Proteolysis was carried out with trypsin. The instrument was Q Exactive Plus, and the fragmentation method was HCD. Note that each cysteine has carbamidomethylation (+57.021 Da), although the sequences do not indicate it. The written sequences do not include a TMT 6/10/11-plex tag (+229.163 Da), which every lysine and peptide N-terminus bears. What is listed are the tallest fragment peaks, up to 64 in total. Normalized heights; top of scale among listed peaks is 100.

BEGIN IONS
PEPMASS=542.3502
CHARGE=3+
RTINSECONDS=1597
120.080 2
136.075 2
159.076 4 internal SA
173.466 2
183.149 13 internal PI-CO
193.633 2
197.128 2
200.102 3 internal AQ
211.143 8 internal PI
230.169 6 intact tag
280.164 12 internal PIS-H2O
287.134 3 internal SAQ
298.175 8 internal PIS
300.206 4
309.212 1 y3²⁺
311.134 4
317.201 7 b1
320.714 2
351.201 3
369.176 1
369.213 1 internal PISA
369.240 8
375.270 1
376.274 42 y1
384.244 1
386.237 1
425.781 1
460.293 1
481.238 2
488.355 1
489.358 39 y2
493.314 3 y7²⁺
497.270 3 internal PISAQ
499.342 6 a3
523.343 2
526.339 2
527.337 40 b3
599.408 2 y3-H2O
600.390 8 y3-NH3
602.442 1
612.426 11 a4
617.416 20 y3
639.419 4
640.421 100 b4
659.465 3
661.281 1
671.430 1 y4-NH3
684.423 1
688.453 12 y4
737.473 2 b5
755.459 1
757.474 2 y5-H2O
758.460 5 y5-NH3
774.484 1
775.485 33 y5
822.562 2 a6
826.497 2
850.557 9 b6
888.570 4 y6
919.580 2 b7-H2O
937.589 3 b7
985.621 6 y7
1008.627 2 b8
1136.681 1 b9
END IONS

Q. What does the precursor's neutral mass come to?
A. Using (m/z − 1.00728) × 3, the mass is 1624.029 Da.

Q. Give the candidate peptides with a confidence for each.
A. SPIIPISAQLK
Confidence: 99%
Runners-up: none

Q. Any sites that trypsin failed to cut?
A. No.

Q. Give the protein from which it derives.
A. Eukaryotic translation initiation factor 2 subunit gamma (CTHT_0054370, G0SBQ1, Chaetomium thermophilum), residues 264 to 274.